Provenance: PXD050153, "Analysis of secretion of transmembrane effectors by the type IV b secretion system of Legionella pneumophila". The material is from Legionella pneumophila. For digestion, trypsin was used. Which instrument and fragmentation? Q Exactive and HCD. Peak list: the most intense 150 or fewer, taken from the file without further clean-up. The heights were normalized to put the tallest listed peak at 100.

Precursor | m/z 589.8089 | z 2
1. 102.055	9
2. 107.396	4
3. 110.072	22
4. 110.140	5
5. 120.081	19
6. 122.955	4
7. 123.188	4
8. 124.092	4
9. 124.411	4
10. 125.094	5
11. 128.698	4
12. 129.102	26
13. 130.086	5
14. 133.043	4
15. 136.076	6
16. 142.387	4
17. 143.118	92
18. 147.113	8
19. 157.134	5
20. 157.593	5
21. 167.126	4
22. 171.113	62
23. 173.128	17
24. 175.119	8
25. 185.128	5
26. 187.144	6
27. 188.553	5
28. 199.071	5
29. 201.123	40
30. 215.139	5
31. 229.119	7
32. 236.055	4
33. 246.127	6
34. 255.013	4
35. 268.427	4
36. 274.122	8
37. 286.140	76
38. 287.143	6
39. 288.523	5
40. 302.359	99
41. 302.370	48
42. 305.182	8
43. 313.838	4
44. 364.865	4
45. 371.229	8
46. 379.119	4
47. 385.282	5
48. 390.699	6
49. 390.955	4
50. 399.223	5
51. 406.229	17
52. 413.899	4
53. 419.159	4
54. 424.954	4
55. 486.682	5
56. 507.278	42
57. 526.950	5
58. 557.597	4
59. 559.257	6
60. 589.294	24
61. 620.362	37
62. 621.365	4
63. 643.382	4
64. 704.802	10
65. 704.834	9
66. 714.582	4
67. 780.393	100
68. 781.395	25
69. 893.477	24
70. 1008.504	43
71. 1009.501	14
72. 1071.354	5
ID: GLDIC[Carbamidomethyl]ITTSAK - 0.99
Matched intensity: 62%
Bond coverage: 8 of 10
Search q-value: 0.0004
Observed mass: 1177.603 Da
Residues whose order the peaks leave open: G1-L2, S9-A10
Labelled peaks: y1-H2O 129.102, y1-NH3 130.086, imm(C(cam)) 133.043, a2 143.118, y1 147.113, b2 171.113, int. IT-CO 187.144, y2-NH3 201.123, int. IT 215.139, int. LD 229.119, int. IC[Carbamidomethyl]-CO 246.127, int. IC[Carbamidomethyl] 274.122, b3 286.140, b3 isotope 287.143, y3 305.182, a4 371.229, y7²⁺ 390.699, b4 399.223, y4 406.229, y5 507.278, b5 559.257, y6 620.362, y6 isotope 621.365, y7 780.393, y7 isotope 781.395, y8 893.477, y9 1008.504, y9 isotope 1009.501